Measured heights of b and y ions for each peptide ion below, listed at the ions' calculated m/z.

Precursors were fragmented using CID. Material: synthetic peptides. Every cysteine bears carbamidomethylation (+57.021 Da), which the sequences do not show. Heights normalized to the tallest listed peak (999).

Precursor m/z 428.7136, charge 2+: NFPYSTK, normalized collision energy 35
m/z = 147.113, intensity = 5, annotation = y(1)
m/z = 248.160, intensity = 3, annotation = y(2)
m/z = 262.119, intensity = 328, annotation = b(2)
m/z = 298.158, intensity = 13, annotation = y(5)^2
m/z = 335.193, intensity = 3, annotation = y(3)
m/z = 359.171, intensity = 8, annotation = b(3)
m/z = 371.692, intensity = 29, annotation = y(6)^2
m/z = 498.256, intensity = 11, annotation = y(4)
m/z = 522.235, intensity = 1, annotation = b(4)
m/z = 595.309, intensity = 999, annotation = y(5)
m/z = 609.267, intensity = 1, annotation = b(5)
m/z = 710.314, intensity = 7, annotation = b(6)
m/z = 742.377, intensity = 4, annotation = y(6)

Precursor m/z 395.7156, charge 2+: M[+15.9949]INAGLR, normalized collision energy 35
m/z = 175.119, intensity = 113, annotation = y(1)
m/z = 261.127, intensity = 300, annotation = b(2)
m/z = 265.656, intensity = 13, annotation = y(5)^2
m/z = 288.203, intensity = 36, annotation = y(2)
m/z = 322.198, intensity = 4, annotation = y(6)^2
m/z = 345.224, intensity = 186, annotation = y(3)
m/z = 375.170, intensity = 101, annotation = b(3)
m/z = 416.262, intensity = 161, annotation = y(4)
m/z = 446.207, intensity = 79, annotation = b(4)
m/z = 503.228, intensity = 12, annotation = b(5)
m/z = 530.305, intensity = 999, annotation = y(5)
m/z = 616.312, intensity = 35, annotation = b(6)
m/z = 643.389, intensity = 61, annotation = y(6)

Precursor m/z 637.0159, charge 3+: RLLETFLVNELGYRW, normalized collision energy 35
m/z = 192.142, intensity = 1, annotation = b(3)^2
m/z = 205.097, intensity = 77, annotation = y(1)
m/z = 256.663, intensity = 1, annotation = b(4)^2
m/z = 270.192, intensity = 3, annotation = b(2)
m/z = 291.145, intensity = 1, annotation = y(4)^2
m/z = 307.187, intensity = 1, annotation = b(5)^2
m/z = 347.687, intensity = 5, annotation = y(5)^2
m/z = 361.198, intensity = 38, annotation = y(2)
m/z = 380.721, intensity = 2, annotation = b(6)^2
m/z = 383.277, intensity = 3, annotation = b(3)
m/z = 412.208, intensity = 3, annotation = y(6)^2
m/z = 437.263, intensity = 35, annotation = b(7)^2
m/z = 469.230, intensity = 24, annotation = y(7)^2
m/z = 486.797, intensity = 73, annotation = b(8)^2
m/z = 512.319, intensity = 13, annotation = b(4)
m/z = 518.764, intensity = 24, annotation = y(8)^2
m/z = 524.262, intensity = 84, annotation = y(3)
m/z = 543.819, intensity = 24, annotation = b(9)^2
m/z = 575.306, intensity = 17, annotation = y(9)^2
m/z = 581.283, intensity = 199, annotation = y(4)
m/z = 608.340, intensity = 117, annotation = b(10)^2
m/z = 613.367, intensity = 14, annotation = b(5)
m/z = 664.882, intensity = 87, annotation = b(11)^2
m/z = 693.393, intensity = 86, annotation = b(12)^2
m/z = 694.367, intensity = 94, annotation = y(5)
m/z = 699.364, intensity = 4, annotation = y(11)^2
m/z = 760.435, intensity = 42, annotation = b(6)
m/z = 763.886, intensity = 3, annotation = y(12)^2
m/z = 774.925, intensity = 62, annotation = b(13)^2
m/z = 820.428, intensity = 2, annotation = y(13)^2
m/z = 823.410, intensity = 22, annotation = y(6)
m/z = 852.975, intensity = 999, annotation = b(14)^2
m/z = 873.519, intensity = 66, annotation = b(7)
m/z = 876.970, intensity = 2, annotation = y(14)^2
m/z = 937.453, intensity = 38, annotation = y(7)
m/z = 972.588, intensity = 51, annotation = b(8)
m/z = 1036.521, intensity = 7, annotation = y(8)
m/z = 1086.631, intensity = 5, annotation = b(9)
m/z = 1149.605, intensity = 1, annotation = y(9)
m/z = 1215.673, intensity = 13, annotation = b(10)
m/z = 1385.779, intensity = 1, annotation = b(12)

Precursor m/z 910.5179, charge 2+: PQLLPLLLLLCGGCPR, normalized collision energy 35
m/z = 339.203, intensity = 121, annotation = b(3)
m/z = 432.202, intensity = 67, annotation = y(3)
m/z = 452.287, intensity = 167, annotation = b(4)
m/z = 466.726, intensity = 13, annotation = y(8)^2
m/z = 489.224, intensity = 19, annotation = y(4)
m/z = 523.268, intensity = 9, annotation = y(9)^2
m/z = 546.245, intensity = 135, annotation = y(5)
m/z = 636.352, intensity = 8, annotation = y(11)^2
m/z = 662.424, intensity = 14, annotation = b(6)
m/z = 706.276, intensity = 206, annotation = y(6)
m/z = 741.420, intensity = 43, annotation = y(13)^2
m/z = 775.508, intensity = 999, annotation = b(7)
m/z = 819.360, intensity = 142, annotation = y(7)
m/z = 888.592, intensity = 409, annotation = b(8)
m/z = 932.444, intensity = 81, annotation = y(8)
m/z = 1001.676, intensity = 115, annotation = b(9)
m/z = 1045.528, intensity = 138, annotation = y(9)
m/z = 1114.760, intensity = 87, annotation = b(10)
m/z = 1158.612, intensity = 54, annotation = y(10)
m/z = 1274.791, intensity = 78, annotation = b(11)
m/z = 1331.812, intensity = 17, annotation = b(12)
m/z = 1368.749, intensity = 528, annotation = y(12)
m/z = 1388.833, intensity = 85, annotation = b(13)
m/z = 1548.864, intensity = 76, annotation = b(14)
m/z = 1594.917, intensity = 79, annotation = y(14)
m/z = 1645.917, intensity = 30, annotation = b(15)

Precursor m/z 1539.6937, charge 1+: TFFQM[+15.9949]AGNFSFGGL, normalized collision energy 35
m/z = 480.245, intensity = 13, annotation = y(5)
m/z = 627.314, intensity = 21, annotation = y(6)
m/z = 671.286, intensity = 107, annotation = b(5)
m/z = 741.357, intensity = 31, annotation = y(7)
m/z = 742.323, intensity = 154, annotation = b(6)
m/z = 798.378, intensity = 164, annotation = y(8)
m/z = 799.344, intensity = 66, annotation = b(7)
m/z = 869.415, intensity = 270, annotation = y(9)
m/z = 913.387, intensity = 214, annotation = b(8)
m/z = 1016.451, intensity = 441, annotation = y(10)
m/z = 1060.456, intensity = 999, annotation = b(9)
m/z = 1144.509, intensity = 344, annotation = y(11)
m/z = 1147.488, intensity = 271, annotation = b(10)
m/z = 1291.578, intensity = 548, annotation = y(12)
m/z = 1294.556, intensity = 959, annotation = b(11)
m/z = 1351.578, intensity = 388, annotation = b(12)
m/z = 1408.599, intensity = 338, annotation = b(13)

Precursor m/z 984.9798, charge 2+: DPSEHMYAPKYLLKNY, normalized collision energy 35
m/z = 296.124, intensity = 4, annotation = y(2)
m/z = 300.119, intensity = 1, annotation = b(3)
m/z = 424.219, intensity = 23, annotation = y(3)
m/z = 429.162, intensity = 3, annotation = b(4)
m/z = 466.184, intensity = 1, annotation = b(8)^2
m/z = 537.303, intensity = 15, annotation = y(4)
m/z = 555.321, intensity = 1, annotation = y(9)^2
m/z = 566.221, intensity = 12, annotation = b(5)
m/z = 650.387, intensity = 11, annotation = y(5)
m/z = 660.290, intensity = 3, annotation = b(11)^2
m/z = 697.261, intensity = 29, annotation = b(6)
m/z = 702.373, intensity = 6, annotation = y(11)^2
m/z = 716.832, intensity = 12, annotation = b(12)^2
m/z = 770.903, intensity = 48, annotation = y(12)^2
m/z = 773.374, intensity = 16, annotation = b(13)^2
m/z = 813.451, intensity = 20, annotation = y(6)
m/z = 835.424, intensity = 20, annotation = y(13)^2
m/z = 837.421, intensity = 100, annotation = b(14)^2
m/z = 860.324, intensity = 40, annotation = b(7)
m/z = 878.940, intensity = 64, annotation = y(14)^2
m/z = 894.443, intensity = 54, annotation = b(15)^2
m/z = 927.466, intensity = 999, annotation = y(15)^2
m/z = 931.361, intensity = 96, annotation = b(8)
m/z = 941.545, intensity = 8, annotation = y(7)
m/z = 1028.414, intensity = 4, annotation = b(9)
m/z = 1038.598, intensity = 79, annotation = y(8)
m/z = 1109.635, intensity = 47, annotation = y(9)
m/z = 1156.509, intensity = 8, annotation = b(10)
m/z = 1272.699, intensity = 47, annotation = y(10)
m/z = 1319.573, intensity = 7, annotation = b(11)
m/z = 1403.739, intensity = 21, annotation = y(11)
m/z = 1432.657, intensity = 23, annotation = b(12)
m/z = 1540.798, intensity = 9, annotation = y(12)
m/z = 1545.741, intensity = 22, annotation = b(13)
m/z = 1669.841, intensity = 1, annotation = y(13)
m/z = 1673.836, intensity = 2, annotation = b(14)
m/z = 1756.873, intensity = 1, annotation = y(14)

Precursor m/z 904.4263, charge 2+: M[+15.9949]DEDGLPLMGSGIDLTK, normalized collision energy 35
m/z = 263.070, intensity = 5, annotation = b(2)
m/z = 361.245, intensity = 7, annotation = y(3)
m/z = 392.112, intensity = 14, annotation = b(3)
m/z = 461.239, intensity = 1, annotation = y(9)^2
m/z = 476.271, intensity = 26, annotation = y(4)
m/z = 507.139, intensity = 32, annotation = b(4)
m/z = 564.161, intensity = 13, annotation = b(5)
m/z = 566.308, intensity = 6, annotation = y(11)^2
m/z = 589.356, intensity = 5, annotation = y(5)
m/z = 646.377, intensity = 37, annotation = y(6)
m/z = 651.360, intensity = 2, annotation = y(13)^2
m/z = 677.245, intensity = 166, annotation = b(6)
m/z = 708.874, intensity = 1, annotation = y(14)^2
m/z = 733.409, intensity = 28, annotation = y(7)
m/z = 773.395, intensity = 10, annotation = y(15)^2
m/z = 774.297, intensity = 4, annotation = b(7)
m/z = 790.430, intensity = 180, annotation = y(8)
m/z = 887.382, intensity = 37, annotation = b(8)
m/z = 921.471, intensity = 96, annotation = y(9)
m/z = 1018.422, intensity = 74, annotation = b(9)
m/z = 1034.555, intensity = 17, annotation = y(10)
m/z = 1075.443, intensity = 14, annotation = b(10)
m/z = 1131.608, intensity = 999, annotation = y(11)
m/z = 1162.475, intensity = 15, annotation = b(11)
m/z = 1219.497, intensity = 3, annotation = b(12)
m/z = 1244.692, intensity = 24, annotation = y(12)
m/z = 1301.713, intensity = 53, annotation = y(13)
m/z = 1332.581, intensity = 23, annotation = b(13)
m/z = 1416.740, intensity = 31, annotation = y(14)
m/z = 1447.608, intensity = 11, annotation = b(14)
m/z = 1545.783, intensity = 7, annotation = y(15)
m/z = 1560.692, intensity = 13, annotation = b(15)
m/z = 1660.810, intensity = 2, annotation = y(16)
m/z = 1661.740, intensity = 16, annotation = b(16)

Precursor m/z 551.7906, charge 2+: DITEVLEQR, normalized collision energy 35
m/z = 175.119, intensity = 84, annotation = y(1)
m/z = 229.118, intensity = 257, annotation = b(2)
m/z = 273.156, intensity = 2, annotation = y(4)^2
m/z = 303.178, intensity = 309, annotation = y(2)
m/z = 322.690, intensity = 13, annotation = y(5)^2
m/z = 330.166, intensity = 248, annotation = b(3)
m/z = 387.211, intensity = 6, annotation = y(6)^2
m/z = 432.220, intensity = 999, annotation = y(3)
m/z = 437.735, intensity = 776, annotation = y(7)^2
m/z = 459.209, intensity = 309, annotation = b(4)
m/z = 494.277, intensity = 33, annotation = y(8)^2
m/z = 545.304, intensity = 920, annotation = y(4)
m/z = 558.277, intensity = 228, annotation = b(5)
m/z = 644.373, intensity = 680, annotation = y(5)
m/z = 671.361, intensity = 728, annotation = b(6)
m/z = 773.415, intensity = 366, annotation = y(6)
m/z = 800.404, intensity = 242, annotation = b(7)
m/z = 874.463, intensity = 975, annotation = y(7)
m/z = 928.462, intensity = 127, annotation = b(8)
m/z = 987.547, intensity = 1, annotation = y(8)

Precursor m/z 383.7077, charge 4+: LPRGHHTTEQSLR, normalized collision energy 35
m/z = 144.605, intensity = 1, annotation = y(2)^2
m/z = 175.119, intensity = 19, annotation = y(1)
m/z = 184.126, intensity = 1, annotation = b(3)^2
m/z = 188.121, intensity = 8, annotation = y(3)^2
m/z = 211.144, intensity = 1, annotation = b(2)
m/z = 233.466, intensity = 1, annotation = b(6)^3
m/z = 252.150, intensity = 33, annotation = y(4)^2
m/z = 267.149, intensity = 1, annotation = b(7)^3
m/z = 281.166, intensity = 3, annotation = b(5)^2
m/z = 288.203, intensity = 48, annotation = y(2)
m/z = 300.831, intensity = 17, annotation = b(8)^3
m/z = 316.672, intensity = 5, annotation = y(5)^2
m/z = 324.502, intensity = 3, annotation = y(8)^3
m/z = 343.846, intensity = 127, annotation = b(9)^3
m/z = 349.696, intensity = 34, annotation = b(6)^2
m/z = 367.196, intensity = 11, annotation = y(6)^2
m/z = 367.245, intensity = 11, annotation = b(3)
m/z = 375.235, intensity = 999, annotation = y(3)
m/z = 389.195, intensity = 2, annotation = y(10)^3
m/z = 400.220, intensity = 17, annotation = b(7)^2
m/z = 415.543, intensity = 30, annotation = b(11)^3
m/z = 417.719, intensity = 1, annotation = y(7)^2
m/z = 424.267, intensity = 1, annotation = b(4)
m/z = 441.229, intensity = 4, annotation = y(11)^3
m/z = 450.744, intensity = 40, annotation = b(8)^2
m/z = 453.237, intensity = 2, annotation = b(12)^3
m/z = 473.580, intensity = 13, annotation = y(12)^3
m/z = 486.249, intensity = 21, annotation = y(8)^2
m/z = 503.294, intensity = 31, annotation = y(4)
m/z = 515.265, intensity = 187, annotation = b(9)^2
m/z = 554.778, intensity = 1, annotation = y(9)^2
m/z = 561.326, intensity = 9, annotation = b(5)
m/z = 579.294, intensity = 35, annotation = b(10)^2
m/z = 622.810, intensity = 3, annotation = b(11)^2
m/z = 632.336, intensity = 1, annotation = y(5)
m/z = 698.385, intensity = 1, annotation = b(6)

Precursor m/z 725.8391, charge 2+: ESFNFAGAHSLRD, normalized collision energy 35
m/z = 217.082, intensity = 17, annotation = b(2)
m/z = 290.146, intensity = 99, annotation = y(2)
m/z = 364.150, intensity = 34, annotation = b(3)
m/z = 378.193, intensity = 14, annotation = y(7)^2
m/z = 403.230, intensity = 106, annotation = y(3)
m/z = 413.712, intensity = 35, annotation = y(8)^2
m/z = 478.193, intensity = 113, annotation = b(4)
m/z = 481.212, intensity = 14, annotation = b(9)^2
m/z = 487.246, intensity = 83, annotation = y(9)^2
m/z = 490.262, intensity = 506, annotation = y(4)
m/z = 524.728, intensity = 16, annotation = b(10)^2
m/z = 544.268, intensity = 251, annotation = y(10)^2
m/z = 581.270, intensity = 42, annotation = b(11)^2
m/z = 617.802, intensity = 464, annotation = y(11)^2
m/z = 625.262, intensity = 118, annotation = b(5)
m/z = 627.321, intensity = 731, annotation = y(5)
m/z = 659.320, intensity = 636, annotation = b(12)^2
m/z = 661.318, intensity = 425, annotation = y(12)^2
m/z = 696.299, intensity = 173, annotation = b(6)
m/z = 698.358, intensity = 400, annotation = y(6)
m/z = 753.320, intensity = 28, annotation = b(7)
m/z = 755.379, intensity = 999, annotation = y(7)
m/z = 824.357, intensity = 78, annotation = b(8)
m/z = 826.417, intensity = 874, annotation = y(8)
m/z = 961.416, intensity = 285, annotation = b(9)
m/z = 973.485, intensity = 339, annotation = y(9)
m/z = 1048.448, intensity = 94, annotation = b(10)
m/z = 1087.528, intensity = 165, annotation = y(10)
m/z = 1161.532, intensity = 106, annotation = b(11)
m/z = 1234.596, intensity = 23, annotation = y(11)

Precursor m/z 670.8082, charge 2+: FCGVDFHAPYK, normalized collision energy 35
m/z = 308.106, intensity = 255, annotation = b(2)
m/z = 308.166, intensity = 255, annotation = y(5)^2
m/z = 310.176, intensity = 42, annotation = y(2)
m/z = 365.128, intensity = 136, annotation = b(3)
m/z = 407.229, intensity = 461, annotation = y(3)
m/z = 432.179, intensity = 22, annotation = b(7)^2
m/z = 439.214, intensity = 13, annotation = y(7)^2
m/z = 464.196, intensity = 80, annotation = b(4)
m/z = 467.697, intensity = 10, annotation = b(8)^2
m/z = 478.266, intensity = 333, annotation = y(4)
m/z = 488.748, intensity = 11, annotation = y(8)^2
m/z = 516.224, intensity = 23, annotation = b(9)^2
m/z = 517.259, intensity = 123, annotation = y(9)^2
m/z = 579.223, intensity = 164, annotation = b(5)
m/z = 597.274, intensity = 439, annotation = y(10)^2
m/z = 597.755, intensity = 439, annotation = b(10)^2
m/z = 615.325, intensity = 175, annotation = y(5)
m/z = 726.292, intensity = 37, annotation = b(6)
m/z = 762.393, intensity = 328, annotation = y(6)
m/z = 863.350, intensity = 304, annotation = b(7)
m/z = 877.420, intensity = 581, annotation = y(7)
m/z = 934.388, intensity = 589, annotation = b(8)
m/z = 976.489, intensity = 106, annotation = y(8)
m/z = 1031.440, intensity = 29, annotation = b(9)
m/z = 1033.510, intensity = 999, annotation = y(9)
m/z = 1193.541, intensity = 34, annotation = y(10)
m/z = 1194.504, intensity = 117, annotation = b(10)

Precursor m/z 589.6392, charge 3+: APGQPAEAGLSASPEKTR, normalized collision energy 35
m/z = 169.097, intensity = 6, annotation = b(2)
m/z = 175.119, intensity = 2, annotation = y(1)
m/z = 202.634, intensity = 2, annotation = y(3)^2
m/z = 226.119, intensity = 10, annotation = b(3)
m/z = 267.156, intensity = 1, annotation = y(4)^2
m/z = 276.167, intensity = 3, annotation = y(2)
m/z = 315.682, intensity = 14, annotation = y(5)^2
m/z = 354.177, intensity = 126, annotation = b(4)
m/z = 359.198, intensity = 12, annotation = y(6)^2
m/z = 394.717, intensity = 5, annotation = y(7)^2
m/z = 404.262, intensity = 14, annotation = y(3)
m/z = 438.233, intensity = 14, annotation = y(8)^2
m/z = 451.230, intensity = 4, annotation = b(5)
m/z = 494.775, intensity = 5, annotation = y(9)^2
m/z = 522.267, intensity = 11, annotation = b(6)
m/z = 523.285, intensity = 14, annotation = y(10)^2
m/z = 533.304, intensity = 12, annotation = y(4)
m/z = 558.804, intensity = 38, annotation = y(11)^2
m/z = 623.325, intensity = 15, annotation = y(12)^2
m/z = 630.357, intensity = 58, annotation = y(5)
m/z = 651.310, intensity = 8, annotation = b(7)
m/z = 658.844, intensity = 18, annotation = y(13)^2
m/z = 707.370, intensity = 999, annotation = y(14)^2
m/z = 717.389, intensity = 28, annotation = y(6)
m/z = 722.347, intensity = 6, annotation = b(8)
m/z = 746.376, intensity = 4, annotation = b(16)^2
m/z = 771.400, intensity = 42, annotation = y(15)^2
m/z = 779.368, intensity = 21, annotation = b(9)
m/z = 788.426, intensity = 18, annotation = y(7)
m/z = 796.899, intensity = 5, annotation = b(17)^2
m/z = 799.910, intensity = 313, annotation = y(16)^2
m/z = 875.458, intensity = 19, annotation = y(8)
m/z = 892.452, intensity = 12, annotation = b(10)
m/z = 979.484, intensity = 3, annotation = b(11)
m/z = 988.542, intensity = 1, annotation = y(9)
m/z = 1045.564, intensity = 4, annotation = y(10)
m/z = 1050.521, intensity = 3, annotation = b(12)
m/z = 1116.601, intensity = 2, annotation = y(11)
m/z = 1137.553, intensity = 2, annotation = b(13)
m/z = 1245.643, intensity = 2, annotation = y(12)
m/z = 1316.680, intensity = 1, annotation = y(13)

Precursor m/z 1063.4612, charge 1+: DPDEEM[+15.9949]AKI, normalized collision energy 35
m/z = 328.114, intensity = 2, annotation = b(3)
m/z = 331.234, intensity = 1, annotation = y(3)
m/z = 457.157, intensity = 4, annotation = b(4)
m/z = 478.269, intensity = 15, annotation = y(4)
m/z = 586.199, intensity = 18, annotation = b(5)
m/z = 607.312, intensity = 20, annotation = y(5)
m/z = 733.234, intensity = 55, annotation = b(6)
m/z = 736.355, intensity = 102, annotation = y(6)
m/z = 804.272, intensity = 169, annotation = b(7)
m/z = 851.382, intensity = 103, annotation = y(7)
m/z = 932.367, intensity = 80, annotation = b(8)
m/z = 948.434, intensity = 999, annotation = y(8)

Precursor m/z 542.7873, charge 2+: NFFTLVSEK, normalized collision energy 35
m/z = 231.632, intensity = 1, annotation = y(4)^2
m/z = 262.119, intensity = 233, annotation = b(2)
m/z = 276.155, intensity = 11, annotation = y(2)
m/z = 288.174, intensity = 4, annotation = y(5)^2
m/z = 363.187, intensity = 176, annotation = y(3)
m/z = 409.187, intensity = 155, annotation = b(3)
m/z = 412.232, intensity = 16, annotation = y(7)^2
m/z = 462.256, intensity = 86, annotation = y(4)
m/z = 510.235, intensity = 43, annotation = b(4)
m/z = 575.340, intensity = 78, annotation = y(5)
m/z = 623.319, intensity = 24, annotation = b(5)
m/z = 676.388, intensity = 271, annotation = y(6)
m/z = 722.387, intensity = 89, annotation = b(6)
m/z = 809.419, intensity = 17, annotation = b(7)
m/z = 823.456, intensity = 999, annotation = y(7)
m/z = 938.462, intensity = 10, annotation = b(8)
m/z = 970.524, intensity = 12, annotation = y(8)